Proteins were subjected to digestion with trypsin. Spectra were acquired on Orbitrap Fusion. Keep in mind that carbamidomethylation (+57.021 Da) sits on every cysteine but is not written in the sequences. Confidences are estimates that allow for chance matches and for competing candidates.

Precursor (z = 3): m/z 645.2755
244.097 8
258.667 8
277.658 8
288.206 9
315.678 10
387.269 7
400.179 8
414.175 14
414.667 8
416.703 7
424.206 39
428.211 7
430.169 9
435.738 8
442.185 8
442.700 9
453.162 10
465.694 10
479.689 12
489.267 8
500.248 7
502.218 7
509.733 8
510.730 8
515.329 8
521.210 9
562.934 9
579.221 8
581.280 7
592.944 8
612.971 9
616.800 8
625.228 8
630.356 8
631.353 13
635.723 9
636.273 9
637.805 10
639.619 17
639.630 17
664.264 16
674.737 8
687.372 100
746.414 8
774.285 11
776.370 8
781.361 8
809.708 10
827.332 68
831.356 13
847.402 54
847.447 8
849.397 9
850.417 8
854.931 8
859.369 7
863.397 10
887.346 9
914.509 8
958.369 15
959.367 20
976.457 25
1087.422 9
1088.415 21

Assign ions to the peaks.
| m/z | ion |
|---|---|
| 288.206 | y2+ +LR |
| 387.269 | y3+ +V |
| 515.329 | y4+ +Q |
| 630.356 | y5+ +D |
| 315.678 | y5++ |
| 687.372 | y6+ +G |
| 847.402 | y7+ +C |
| 424.206 | y7++ |
| 976.457 | y8+ +E |
| 664.264 | b6+ |
| 827.332 | b7+ +Y |
| 414.175 | b7++ |
| 958.369 | b8+ +M |
| 479.689 | b8++ |
| 1087.422 | b9+ +E |
| 774.285 | b13++ |
| 636.273 | a6+ |
| 400.179 | int GDQV |

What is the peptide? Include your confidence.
{"AEDHPNYMECGDQVLR": "firm, 99%"}

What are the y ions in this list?
y2, y3, y4, y5, y6, y7 and y8.

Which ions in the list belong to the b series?
b6, b7, b8, b9 and b13.

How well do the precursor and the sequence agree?
The calculated m/z comes out at 645.2771, for an error of -2.5 ppm.

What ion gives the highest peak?
Peak m/z 687.372 -> y6+: the last 6 residues (GDQVLR), charge 1+.